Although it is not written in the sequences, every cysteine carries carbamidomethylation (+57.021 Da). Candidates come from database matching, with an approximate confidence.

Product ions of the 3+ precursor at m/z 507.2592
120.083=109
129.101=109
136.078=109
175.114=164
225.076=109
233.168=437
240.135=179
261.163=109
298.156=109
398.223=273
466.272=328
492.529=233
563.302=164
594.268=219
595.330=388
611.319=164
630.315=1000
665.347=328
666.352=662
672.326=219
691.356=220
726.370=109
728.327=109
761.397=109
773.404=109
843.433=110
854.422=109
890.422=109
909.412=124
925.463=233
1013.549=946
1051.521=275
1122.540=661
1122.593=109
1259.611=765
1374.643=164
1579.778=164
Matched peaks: 466.272 -> y3 +YRK | 595.330 -> y4 +E | 666.352 -> y5 +A | 1051.521 -> y9 | 1122.540 -> y10 +A | 1259.611 -> y11 +H | 630.315 -> y11++ | 261.163 -> b2 +FI | 398.223 -> b3 +H | 611.319 -> b6 +AAA | 854.422 -> b8 +NE | 925.463 -> b9 +A | 129.101 -> y1-H2O | 233.168 -> a2 | 120.083 -> F immonium | 136.078 -> Y immonium
Rank 1: FIHAAANEAEYRK
Match probability: 0.99
Runners-up: none close
Modifications: none
Formula: C68H102N20O20
Monoisotopic mass: 1518.7579 Da
Error: -1.4 ppm
Matched intensity: 58%
Backbone bonds with an ion: 7 of 12
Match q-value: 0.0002
From protein: Globin-3 (D915_003344, A0A2H1CJ88)
Location: 79-91

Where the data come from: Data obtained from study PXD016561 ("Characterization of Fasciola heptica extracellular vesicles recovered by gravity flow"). Organism(s): Fasciola hepatica. Extracellular vesicles from 5 h adult worm excretory-secretory culture, concentrated by gravity flow dialysis (1000 kDa) and 0.2 µm filtered; in-solution trypsin digestion, C18 stage tip, nanoLC-ESI-MS/MS on Orbitrap Fusion, Mascot/Scaffold search. Conditions of this sample: material: extracellular vesicles from excretory-secretory products; time: adult stage, 5 h culture; extract: gravity flow dialysis isolation. Protein digestion was performed with trypsin.